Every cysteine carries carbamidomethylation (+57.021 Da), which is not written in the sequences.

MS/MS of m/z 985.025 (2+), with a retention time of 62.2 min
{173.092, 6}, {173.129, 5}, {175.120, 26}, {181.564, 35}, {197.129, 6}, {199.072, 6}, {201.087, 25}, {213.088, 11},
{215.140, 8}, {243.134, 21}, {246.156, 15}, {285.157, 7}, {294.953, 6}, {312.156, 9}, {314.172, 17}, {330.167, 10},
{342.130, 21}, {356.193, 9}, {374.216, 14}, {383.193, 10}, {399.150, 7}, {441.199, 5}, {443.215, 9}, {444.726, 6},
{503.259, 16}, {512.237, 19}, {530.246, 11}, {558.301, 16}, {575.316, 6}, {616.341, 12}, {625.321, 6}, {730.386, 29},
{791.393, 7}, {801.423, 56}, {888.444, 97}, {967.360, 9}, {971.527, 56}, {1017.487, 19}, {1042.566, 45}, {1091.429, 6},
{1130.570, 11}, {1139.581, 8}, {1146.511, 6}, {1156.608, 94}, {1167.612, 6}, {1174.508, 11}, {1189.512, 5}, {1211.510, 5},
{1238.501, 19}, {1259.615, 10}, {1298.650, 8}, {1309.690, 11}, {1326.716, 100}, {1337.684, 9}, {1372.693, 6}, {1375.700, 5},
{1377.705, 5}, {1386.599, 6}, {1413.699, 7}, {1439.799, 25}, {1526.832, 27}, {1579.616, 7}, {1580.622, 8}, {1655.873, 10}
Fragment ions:
175.120 → y1
246.156 → y2
374.216 → y3
503.259 → y4
616.341 → y5
730.386 → y6
801.423 → y7
971.527 → y8
1042.566 → y9
1156.608 → y10
1326.716 → y11
1439.799 → y12
1526.832 → y13
1655.873 → y14
201.087 → b2
314.172 → b3
443.215 → b4
530.246 → b5
1139.581 → y10-NH3
1309.690 → y11-NH3
512.237 → b5-H2O
625.321 → b6-H2O
173.092 → a2
215.140 → internal EI-CO
243.134 → internal EI
285.157 → internal K(ac)N
312.156 → internal IES-H2O
330.167 → internal IES
356.193 → internal K(ac)NA
Call: AEIESIK(ac)NAK(ac)ANLEQAR
Estimated confidence: 0.90
Modified residues: acetylation on K7 and acetylation on K10
Theoretical neutral mass: 1968.0276 Da
Protein match: Heat shock protein 78, mitochondrial (HSP78, P33416)
Protein positions: 402-418
Taxon: Saccharomyces cerevisiae
Measured neutral mass: 1968.035 Da

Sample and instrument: Organism of origin: Saccharomyces cerevisiae. Cleaved with trypsin. Data were collected with HCD fragmentation on Orbitrap Eclipse.